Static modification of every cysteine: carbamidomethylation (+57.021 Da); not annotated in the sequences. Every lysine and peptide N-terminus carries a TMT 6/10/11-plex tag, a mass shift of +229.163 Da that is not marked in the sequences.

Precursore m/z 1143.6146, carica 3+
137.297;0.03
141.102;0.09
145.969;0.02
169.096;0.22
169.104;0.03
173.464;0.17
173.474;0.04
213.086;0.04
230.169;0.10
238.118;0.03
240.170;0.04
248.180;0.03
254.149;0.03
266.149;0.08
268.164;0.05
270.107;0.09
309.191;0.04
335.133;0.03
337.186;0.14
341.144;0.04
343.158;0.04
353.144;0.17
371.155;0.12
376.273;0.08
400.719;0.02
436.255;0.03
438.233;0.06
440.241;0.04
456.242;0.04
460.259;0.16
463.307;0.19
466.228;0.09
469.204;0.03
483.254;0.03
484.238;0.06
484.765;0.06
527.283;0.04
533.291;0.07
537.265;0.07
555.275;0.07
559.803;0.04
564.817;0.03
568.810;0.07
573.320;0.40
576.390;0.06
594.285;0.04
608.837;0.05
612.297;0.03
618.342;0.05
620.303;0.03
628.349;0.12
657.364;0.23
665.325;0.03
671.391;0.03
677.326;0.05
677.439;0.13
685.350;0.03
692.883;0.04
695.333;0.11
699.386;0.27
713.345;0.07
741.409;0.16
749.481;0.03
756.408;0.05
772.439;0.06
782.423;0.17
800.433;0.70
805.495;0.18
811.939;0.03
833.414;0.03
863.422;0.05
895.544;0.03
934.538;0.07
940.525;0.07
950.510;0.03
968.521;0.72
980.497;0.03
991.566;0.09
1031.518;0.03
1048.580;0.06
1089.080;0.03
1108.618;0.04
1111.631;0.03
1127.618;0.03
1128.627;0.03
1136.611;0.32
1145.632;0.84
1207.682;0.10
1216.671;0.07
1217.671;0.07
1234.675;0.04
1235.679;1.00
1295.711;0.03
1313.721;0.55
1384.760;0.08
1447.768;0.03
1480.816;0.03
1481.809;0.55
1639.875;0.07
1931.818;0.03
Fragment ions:
376.273 y1 +K
463.307 y2 +S
576.390 y3 +I
677.439 y4 +T
805.495 y6 +GA
934.538 y7 +E
991.566 y8 +G
1048.580 y9 +G
1145.632 y10 +P
573.320 y10²⁺
1216.671 y11 +A
608.837 y11²⁺
1313.721 y12 +P
657.364 y12²⁺
1384.760 y13 +A
692.883 y13²⁺
1481.809 y14 +P
741.409 y14²⁺
1639.875 y16 +GT
460.259 b2 +TE
628.349 b4 +PA
699.386 b5 +A
800.433 b6 +T
968.521 b8 +PA
1136.611 b10 +PA
1235.679 b11 +V
1447.768 b13 +PD
1127.618 y10-H2O
1295.711 y12-H2O
782.423 b6-H2O
950.510 b8-H2O
1217.671 b11-H2O
671.391 a5
772.439 a6
940.525 a8
1108.618 a10
1207.682 a11
141.102 int. PA-CO
169.096 int. PA
213.086 int. PD
266.149 int. PAP
268.164 int. PAV
270.107 int. PDG
337.186 int. PAPA
341.144 int. PGGE
371.155 int. PDGT
436.255 int. PAPAV
438.233 int. PAATP
469.204 int. PGGEGA
484.238 int. PDGTL
537.265 int. PAVPDG
555.275 int. PDGTLA
230.169 cleaved tag
1128.627 y10-H2O 13C
Possible peptides:
1. TEPAATPAPAVPDGTLAGTPAPAPGGEGATISK - 0.99
Modified residues: only the fixed ones
Error: -0.6 ppm
Explained intensity: 82%
Bonds covered: 22 of 32
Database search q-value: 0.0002
Protein match: Probable aspartate--tRNA ligase, cytoplasmic (CTHT_0014660, G0S1S7)
Protein positions: 19-51
Protein's organism: Chaetomium thermophilum
Observed mass: 3427.822 Da
Order not fixed by the main ion series: T1-E2, P3-A4, P7-A8, P9-A10, P12-D13, G14-A17, G18-T19, G28-A29

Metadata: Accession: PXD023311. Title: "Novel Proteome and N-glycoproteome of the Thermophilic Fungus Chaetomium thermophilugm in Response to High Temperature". The origin of the sample is Thermochaetoides thermophila. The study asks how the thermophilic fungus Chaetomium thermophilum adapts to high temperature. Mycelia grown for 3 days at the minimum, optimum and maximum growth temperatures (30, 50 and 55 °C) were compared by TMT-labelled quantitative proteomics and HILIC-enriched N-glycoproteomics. The sample: strain: CGMCC 3.17990; material: mycelium; medium: CCM medium; time: 3 days growth; temperature: 30, 50 and 55 °C mixed in one TMT set; fraction: 14. Peptides were produced with trypsin as the protease. Run on Q Exactive Plus, fragmented with HCD.